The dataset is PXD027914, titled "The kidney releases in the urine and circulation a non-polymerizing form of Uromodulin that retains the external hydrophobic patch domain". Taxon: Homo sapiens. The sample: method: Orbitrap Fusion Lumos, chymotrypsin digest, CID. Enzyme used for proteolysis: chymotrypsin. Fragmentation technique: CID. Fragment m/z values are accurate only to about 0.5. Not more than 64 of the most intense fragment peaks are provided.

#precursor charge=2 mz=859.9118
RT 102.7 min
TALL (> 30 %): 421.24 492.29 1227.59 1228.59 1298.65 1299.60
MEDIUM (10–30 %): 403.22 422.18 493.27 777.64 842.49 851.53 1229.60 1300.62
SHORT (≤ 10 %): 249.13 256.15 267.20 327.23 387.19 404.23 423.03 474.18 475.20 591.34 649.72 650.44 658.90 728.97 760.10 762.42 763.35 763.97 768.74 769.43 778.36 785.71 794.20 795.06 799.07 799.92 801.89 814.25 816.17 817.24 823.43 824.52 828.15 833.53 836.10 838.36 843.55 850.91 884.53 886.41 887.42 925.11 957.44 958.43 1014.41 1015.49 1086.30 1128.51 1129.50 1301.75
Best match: [-17.0265]-QFQVEDRAGNVAPGTF (prob. 99%)
Elemental formula: C76H111N21O25; Precursor error: +1.8 ppm; Intensity explained: 53%; Protein: FRAS1-related extracellular matrix protein 2 (FREM2, Q5SZK8); Taxon: Homo sapiens; Measured neutral mass: 1717.809 Da; Order taken from the database: Q1-Q3, V4-R7, P13-G14
Annotated peaks: b12 = 1298.65, y4 = 421.24, b11 = 1227.59, y5 = 492.29, y4 isotope = 422.18, y5 isotope = 493.27, y4-H2O = 403.22, b15++ = 777.64, precursor-H2O++ = 850.91, y9 = 833.53, y5-H2O = 474.18, b8 = 957.44, b9 = 1014.41, y8 = 762.42, b10 = 1128.51, b7 = 886.41, b8 isotope = 958.43, b9 isotope = 1015.49, y2 = 267.20, b3 = 387.19, y6 = 591.34